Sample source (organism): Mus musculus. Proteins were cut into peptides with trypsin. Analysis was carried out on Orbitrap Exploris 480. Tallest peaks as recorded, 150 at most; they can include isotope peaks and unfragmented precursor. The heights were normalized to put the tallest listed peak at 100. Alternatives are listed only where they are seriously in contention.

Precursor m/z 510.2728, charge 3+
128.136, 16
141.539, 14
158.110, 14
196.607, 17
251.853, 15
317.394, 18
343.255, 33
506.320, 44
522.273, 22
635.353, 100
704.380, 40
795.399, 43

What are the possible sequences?
#1 [TMT6plex]-LYEC[Carbamidomethyl]VLEFAR (near certain, 99%)

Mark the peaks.
128.14: tag reporter
343.26: b1
506.32: b2
522.27: y4
635.35: b3
795.40: b4